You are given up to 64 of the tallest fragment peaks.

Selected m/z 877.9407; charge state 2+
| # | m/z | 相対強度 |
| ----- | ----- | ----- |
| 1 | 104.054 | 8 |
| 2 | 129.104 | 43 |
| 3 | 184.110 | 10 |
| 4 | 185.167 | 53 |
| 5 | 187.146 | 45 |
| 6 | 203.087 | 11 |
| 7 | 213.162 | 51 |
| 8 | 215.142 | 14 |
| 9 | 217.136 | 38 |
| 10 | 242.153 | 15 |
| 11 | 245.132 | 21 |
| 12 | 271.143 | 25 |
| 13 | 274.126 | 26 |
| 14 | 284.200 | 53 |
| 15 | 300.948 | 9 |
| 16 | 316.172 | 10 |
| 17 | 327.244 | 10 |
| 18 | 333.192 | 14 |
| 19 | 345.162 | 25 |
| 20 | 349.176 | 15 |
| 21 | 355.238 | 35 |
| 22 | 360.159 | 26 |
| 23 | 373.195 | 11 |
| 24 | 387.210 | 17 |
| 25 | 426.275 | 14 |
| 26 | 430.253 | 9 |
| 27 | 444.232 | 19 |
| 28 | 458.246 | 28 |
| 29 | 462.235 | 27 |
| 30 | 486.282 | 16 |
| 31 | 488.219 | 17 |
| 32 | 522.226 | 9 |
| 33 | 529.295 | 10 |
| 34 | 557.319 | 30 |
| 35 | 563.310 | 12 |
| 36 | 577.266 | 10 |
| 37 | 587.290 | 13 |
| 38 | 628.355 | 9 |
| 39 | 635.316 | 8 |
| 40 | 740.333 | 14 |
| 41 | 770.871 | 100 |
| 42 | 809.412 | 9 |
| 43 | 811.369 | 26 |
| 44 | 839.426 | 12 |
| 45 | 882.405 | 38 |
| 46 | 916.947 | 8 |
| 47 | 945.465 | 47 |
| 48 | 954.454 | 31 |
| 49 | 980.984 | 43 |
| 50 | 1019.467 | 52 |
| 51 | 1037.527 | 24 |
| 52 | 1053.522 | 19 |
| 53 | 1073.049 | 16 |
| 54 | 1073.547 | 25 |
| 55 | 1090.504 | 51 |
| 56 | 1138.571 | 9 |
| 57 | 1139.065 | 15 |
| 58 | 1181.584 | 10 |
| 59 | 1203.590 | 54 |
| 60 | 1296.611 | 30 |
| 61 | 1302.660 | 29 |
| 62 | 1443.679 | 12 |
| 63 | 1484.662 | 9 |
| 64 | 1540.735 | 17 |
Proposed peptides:
1. TLPFDQVDFETLSDK [confident]
Modified residues: none
Elemental formula: C79H119N17O28
Calculated monoisotopic mass: 1753.8410 Da
Precursor error: +14.7 ppm
Explained intensity: 31%
Backbone bonds with an ion: 9 of 14
Termini: one end was not made by the enzyme
Residues the ladder does not order: T1-L2, F9-E10, T11-L12, S13-K15
Peak annotations: y13^2 = 770.871, a3 = 284.200, a2 = 187.146, y1-H2O = 129.104, y8 = 954.454, y11 = 1296.611, int. PFD = 360.159, y9 = 1053.522, y13 = 1540.735, int. PFDQ = 488.219, y3 = 349.176, b2 = 215.142, int. PFDQV = 587.290, y5 = 563.310, y12 = 1443.679, y7 = 839.426, y10 = 1181.584

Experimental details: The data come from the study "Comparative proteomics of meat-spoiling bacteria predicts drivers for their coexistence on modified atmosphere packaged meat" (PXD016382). Experimental condition: material: bacterial cells; medium: meat simulation medium; time: exponential growth phase. Cleaved with trypsin. Instrument = Q Exactive HF-X; fragmentation = HCD.